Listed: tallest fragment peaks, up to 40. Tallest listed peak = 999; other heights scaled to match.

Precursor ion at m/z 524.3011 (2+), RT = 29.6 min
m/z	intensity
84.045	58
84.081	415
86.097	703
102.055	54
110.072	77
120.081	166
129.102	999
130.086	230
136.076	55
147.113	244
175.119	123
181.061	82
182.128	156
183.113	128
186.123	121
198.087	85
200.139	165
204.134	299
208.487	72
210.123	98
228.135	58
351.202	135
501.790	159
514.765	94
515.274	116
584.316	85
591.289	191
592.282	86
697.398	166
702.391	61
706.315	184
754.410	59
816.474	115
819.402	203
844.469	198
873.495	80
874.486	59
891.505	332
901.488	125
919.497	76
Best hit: (+57.02)-VGDRVLFGK
Estimated confidence: medium, 65%
Alternative assignments: other, very low, 35%
Annotated peaks:
129.102,a1
86.097,Imm-L/I
84.081,Imm-K-17
891.505,y8
204.134,y2
147.113,y1
130.086,y1-17
844.469,b7
697.398,b6
120.081,Imm-F
351.202,y3
901.488,b8
186.123,a2
816.474,y7-18
584.316,b5
873.495,y8-18

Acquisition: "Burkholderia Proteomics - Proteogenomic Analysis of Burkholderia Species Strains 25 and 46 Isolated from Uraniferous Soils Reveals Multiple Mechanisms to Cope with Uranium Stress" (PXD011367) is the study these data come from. Species: Burkholderia sp. H5.7(2011). The sample: strain: SRS-46; genome: SAMN08567954; material: cells; treatment: uranyl nitrate; dose: 1000 µM uranium; time: 1 day; medium: 4 M medium with 0.04% yeast extract. Protease used: trypsin. The instrument in this experiment was Q Exactive.